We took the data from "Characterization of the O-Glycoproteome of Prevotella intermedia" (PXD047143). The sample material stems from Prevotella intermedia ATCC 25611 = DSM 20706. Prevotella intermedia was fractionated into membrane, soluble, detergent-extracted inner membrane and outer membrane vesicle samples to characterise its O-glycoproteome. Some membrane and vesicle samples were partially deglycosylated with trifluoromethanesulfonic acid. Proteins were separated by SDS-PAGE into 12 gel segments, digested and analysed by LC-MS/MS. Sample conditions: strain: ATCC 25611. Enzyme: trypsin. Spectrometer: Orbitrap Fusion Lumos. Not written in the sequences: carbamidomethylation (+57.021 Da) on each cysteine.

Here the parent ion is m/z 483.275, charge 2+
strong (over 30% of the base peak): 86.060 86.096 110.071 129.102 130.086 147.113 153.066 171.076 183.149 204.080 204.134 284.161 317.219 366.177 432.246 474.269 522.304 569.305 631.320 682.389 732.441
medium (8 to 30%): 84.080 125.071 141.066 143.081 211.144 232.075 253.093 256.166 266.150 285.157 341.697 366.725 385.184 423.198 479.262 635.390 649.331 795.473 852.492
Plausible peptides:
1. [Acetyl]-AGLLHDIGK (prob. 90%)
Matched intensity: 75% | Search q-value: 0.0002 | From protein: Ribonuclease Y (rny, A0A2M8TSH2) | Protein positions: 356-364 | Stretches of unproven order: none
Ion assignments: 84.08: imm. K-NH3, 86.06: a1+, 86.10: imm. L/I, 110.07: imm. H, 129.10: y1-H2O+, 130.09: y1-NH3+, 143.08: a2+, 147.11: y1+, 153.07: b2-H2O+, 171.08: b2+, 204.13: y2+, 253.09: internal HD, 256.17: a3+, 266.15: b3-H2O+, 284.16: b3+, 285.16: y5++, 317.22: y3+, 341.70: y6++, 366.18: internal LHD, 423.20: internal HDIG, 432.25: y4+, 474.27: prec-H2O++, 479.26: internal LLHD, 569.31: y5+, 631.32: b6-H2O+, 649.33: b6+, 682.39: y6+, 795.47: y7+, 852.49: y8+